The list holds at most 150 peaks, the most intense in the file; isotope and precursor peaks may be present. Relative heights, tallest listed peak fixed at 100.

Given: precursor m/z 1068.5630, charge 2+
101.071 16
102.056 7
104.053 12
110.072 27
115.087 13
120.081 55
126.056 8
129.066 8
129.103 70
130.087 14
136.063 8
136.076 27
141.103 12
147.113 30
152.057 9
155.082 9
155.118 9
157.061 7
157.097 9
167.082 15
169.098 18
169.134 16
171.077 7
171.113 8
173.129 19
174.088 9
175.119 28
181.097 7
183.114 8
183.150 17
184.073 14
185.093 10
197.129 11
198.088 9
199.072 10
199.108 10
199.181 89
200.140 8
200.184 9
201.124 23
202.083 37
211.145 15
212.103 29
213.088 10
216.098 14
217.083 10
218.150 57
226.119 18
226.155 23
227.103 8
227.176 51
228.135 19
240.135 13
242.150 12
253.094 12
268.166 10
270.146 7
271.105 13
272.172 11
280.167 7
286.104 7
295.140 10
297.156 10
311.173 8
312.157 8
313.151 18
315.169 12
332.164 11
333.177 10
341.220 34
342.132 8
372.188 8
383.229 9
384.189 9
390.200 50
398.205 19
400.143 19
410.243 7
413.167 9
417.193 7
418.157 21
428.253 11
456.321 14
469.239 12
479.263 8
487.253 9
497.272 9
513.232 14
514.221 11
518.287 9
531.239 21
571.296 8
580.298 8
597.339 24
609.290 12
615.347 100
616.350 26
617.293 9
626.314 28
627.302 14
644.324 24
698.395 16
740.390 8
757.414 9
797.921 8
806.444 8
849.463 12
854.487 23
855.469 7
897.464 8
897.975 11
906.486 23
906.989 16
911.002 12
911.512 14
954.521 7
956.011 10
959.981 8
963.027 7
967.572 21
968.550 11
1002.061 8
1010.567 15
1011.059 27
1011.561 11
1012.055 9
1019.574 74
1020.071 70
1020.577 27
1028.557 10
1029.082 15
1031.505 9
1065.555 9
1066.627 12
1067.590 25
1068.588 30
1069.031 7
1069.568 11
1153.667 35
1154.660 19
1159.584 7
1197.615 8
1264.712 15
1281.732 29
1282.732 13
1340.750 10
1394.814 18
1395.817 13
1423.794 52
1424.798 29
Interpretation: LINSSEIQSVLRT[Phospho]PKGDAK
Chance of being right: 90%
Not ruled out: -
Chemical formula: C88H155N26O33P; Theoretical neutral mass: 2135.0987 Da; Bond coverage: 14 of 18; Protein match: 60S ribosomal protein L4-A (NCU03757, Q1K7B7); Position in protein: 288-306; Taxon: Neurospora crassa; Stretches of unproven order: S5-E6, S9-V10, L11-R12
Peak assignments: 101.071 (Q immonium); 102.056 (E immonium); 129.103 (y1-H2O+); 130.087 (y1-NH3+); 147.113 (y1+); 174.088 (NS-CO internal); 184.073 (NS-H2O internal); 198.088 (QS-H2O internal); 199.072 (SE-H2O internal); 199.181 (a2+); 200.140 (y2-H2O+); 200.184 (a2+ isotope); 201.124 (y2-NH3+); 202.083 (NS internal); 216.098 (QS internal); 217.083 (SE internal); 218.150 (y2+); 226.155 (PK internal); 227.176 (b2+); 228.135 (IN internal); 242.150 (IQ internal); 315.169 (y3-H2O+); 333.177 (y3+); 341.220 (b3+); 372.188 (y4-H2O+); 390.200 (y4+); 398.205 (PKGD internal); 410.243 (b4-H2O+); 418.157 (NSSE internal); 428.253 (b4+); 469.239 (PKGDA internal); 497.272 (b5-H2O+); 518.287 (y5+); 597.339 (y6-H2O+); 615.347 (y6+); 616.350 (y6+ isotope); 626.314 (y11++); 627.302 (b6-NH3+); 644.324 (b6+); 698.395 (y7-H3PO4+); 740.390 (b7-NH3+); 757.414 (b7+); 849.463 (y16-H3PO4++); 854.487 (y8-H3PO4+); 906.486 (y17-H3PO4++); 906.989 (y17-H3PO4++ isotope); 911.002 (b17-H3PO4++); 959.981 (b17++); 963.027 (y18-H3PO4++); 967.572 (y9-H3PO4+); 1019.574 (p-H3PO4++); 1020.071 (p-H3PO4++ isotope); 1020.577 (p-H3PO4++ 2nd isotope); 1065.555 (y9+); 1066.627 (y10-H3PO4+); 1153.667 (y11-H3PO4+); 1281.732 (y12-H3PO4+); 1282.732 (y12-H3PO4+ isotope); 1340.750 (b12+); 1394.814 (y13-H3PO4+); 1395.817 (y13-H3PO4+ isotope); 1423.794 (b13-H3PO4+); 1424.798 (b13-H3PO4+ isotope)

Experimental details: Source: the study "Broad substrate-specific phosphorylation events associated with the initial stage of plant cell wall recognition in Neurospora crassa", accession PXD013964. Source species: Neurospora crassa. The enzyme used for digestion was trypsin. Instrument used: Q Exactive.